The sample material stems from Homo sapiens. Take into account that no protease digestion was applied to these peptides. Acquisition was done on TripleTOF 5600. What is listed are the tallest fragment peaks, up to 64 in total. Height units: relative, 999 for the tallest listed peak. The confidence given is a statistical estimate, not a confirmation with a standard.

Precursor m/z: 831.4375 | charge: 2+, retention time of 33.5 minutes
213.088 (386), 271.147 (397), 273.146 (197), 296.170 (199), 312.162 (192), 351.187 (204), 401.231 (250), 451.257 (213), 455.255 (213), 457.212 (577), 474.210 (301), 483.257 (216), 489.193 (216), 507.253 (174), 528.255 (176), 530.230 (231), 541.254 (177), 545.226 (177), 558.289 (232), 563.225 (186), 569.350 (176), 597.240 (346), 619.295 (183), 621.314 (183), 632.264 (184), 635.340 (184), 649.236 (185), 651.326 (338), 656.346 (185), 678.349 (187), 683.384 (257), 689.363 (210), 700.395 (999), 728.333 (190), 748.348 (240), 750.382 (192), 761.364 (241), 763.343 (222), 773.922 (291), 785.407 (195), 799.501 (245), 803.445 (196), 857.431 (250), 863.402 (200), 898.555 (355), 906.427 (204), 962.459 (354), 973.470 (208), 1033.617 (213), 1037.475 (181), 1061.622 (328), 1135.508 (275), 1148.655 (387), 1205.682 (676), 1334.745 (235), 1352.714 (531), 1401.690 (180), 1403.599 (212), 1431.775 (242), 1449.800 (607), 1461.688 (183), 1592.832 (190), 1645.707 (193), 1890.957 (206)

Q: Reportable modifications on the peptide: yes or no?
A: The answer is no.

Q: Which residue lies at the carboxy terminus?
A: D, aspartate.

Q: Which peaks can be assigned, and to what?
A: 700.395 is y6, 799.501 is y7, 898.555 is y8, 1061.622 is y9, 1148.655 is y10, 1205.682 is y11, 1352.714 is y12, 1449.800 is y13, 773.922 is y14 2+, 213.088 is b2, 457.212 is b4, 863.402 is b8, 962.459 is b9, 683.384 is y6-NH3, 1334.745 is y12-H2O, 1431.775 is y13-H2O, 651.326 is int PFGSYV

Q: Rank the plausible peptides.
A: DPPFGSYVVPITVRD
Certainty: 99%